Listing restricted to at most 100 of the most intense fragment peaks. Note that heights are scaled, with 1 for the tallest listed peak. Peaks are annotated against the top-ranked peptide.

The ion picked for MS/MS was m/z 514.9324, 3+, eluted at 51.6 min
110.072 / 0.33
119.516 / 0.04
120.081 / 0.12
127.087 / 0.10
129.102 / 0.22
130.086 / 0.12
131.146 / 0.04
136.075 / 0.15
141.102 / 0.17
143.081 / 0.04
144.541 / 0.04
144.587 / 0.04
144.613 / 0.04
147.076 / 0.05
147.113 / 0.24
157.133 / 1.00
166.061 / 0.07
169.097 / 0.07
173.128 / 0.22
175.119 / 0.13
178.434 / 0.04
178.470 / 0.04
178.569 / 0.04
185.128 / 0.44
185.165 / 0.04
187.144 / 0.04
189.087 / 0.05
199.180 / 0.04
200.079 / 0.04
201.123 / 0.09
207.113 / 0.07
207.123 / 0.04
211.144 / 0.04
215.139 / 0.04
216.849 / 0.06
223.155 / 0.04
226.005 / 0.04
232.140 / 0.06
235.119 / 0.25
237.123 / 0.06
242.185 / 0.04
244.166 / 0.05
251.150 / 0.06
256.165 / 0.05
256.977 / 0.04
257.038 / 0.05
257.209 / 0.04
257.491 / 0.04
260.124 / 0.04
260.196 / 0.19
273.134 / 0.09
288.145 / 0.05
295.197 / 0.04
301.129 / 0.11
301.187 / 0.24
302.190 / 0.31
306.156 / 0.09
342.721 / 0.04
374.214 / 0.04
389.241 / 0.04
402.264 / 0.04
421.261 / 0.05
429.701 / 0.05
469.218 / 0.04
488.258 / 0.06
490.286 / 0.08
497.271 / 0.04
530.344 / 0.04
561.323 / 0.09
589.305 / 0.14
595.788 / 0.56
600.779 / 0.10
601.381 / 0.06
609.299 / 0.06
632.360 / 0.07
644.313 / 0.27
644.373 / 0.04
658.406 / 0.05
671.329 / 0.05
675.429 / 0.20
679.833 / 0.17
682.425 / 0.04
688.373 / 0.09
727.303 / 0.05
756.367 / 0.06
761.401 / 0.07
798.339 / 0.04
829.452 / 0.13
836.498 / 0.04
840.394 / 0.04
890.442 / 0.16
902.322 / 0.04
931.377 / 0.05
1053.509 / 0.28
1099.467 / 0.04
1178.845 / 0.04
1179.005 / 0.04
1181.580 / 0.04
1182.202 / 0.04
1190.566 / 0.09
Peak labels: 147.11: y1 +K | 260.20: y2 +L | 389.24: y3 +E | 561.32: y5 +AT | 632.36: y6 +A | 761.40: y7 +E | 890.44: y8 +E | 1190.57: y10 +HY | 595.79: y10^2 | 644.31: y11^2 +P | 679.83: y12^2 +A | 185.13: b2 +AL | 256.17: b3 +A | 129.10: y1-H2O | 130.09: y1-NH3 | 242.19: y2-H2O | 157.13: a2 | 141.10: internal-AP-CO | 143.08: internal-AA | 169.10: internal-AP | 207.12: internal-PH-CO | 235.12: internal-PH | 273.13: internal-HY-CO | 301.13: internal-HY | 306.16: internal-APH | 469.22: internal-APHY | 727.30: internal-PHYEEA | 110.07: imm. H | 136.08: imm. Y
Peptide call: ALAPHYEEAATELK (99%)
Chemical formula: C69H107N17O23
Bond coverage: 10 of 13
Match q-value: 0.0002
Precursor neutral mass: 1541.775 Da
Stretches of unproven order: A1-L2, H5-Y6, A10-T11

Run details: The sample material stems from Phaffia rhodozyma. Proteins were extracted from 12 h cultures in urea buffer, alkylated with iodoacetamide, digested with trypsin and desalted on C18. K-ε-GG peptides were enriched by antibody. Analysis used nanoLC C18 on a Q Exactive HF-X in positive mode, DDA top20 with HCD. Experimental condition: strain: CBS 6938; genotype: wild type; material: cells; time: 12 h culture; extract: K-ε-GG ubiquitin remnant peptide enrichment. Enzyme used for proteolysis: trypsin. MS/MS on Q Exactive HF-X, fragmentation by HCD.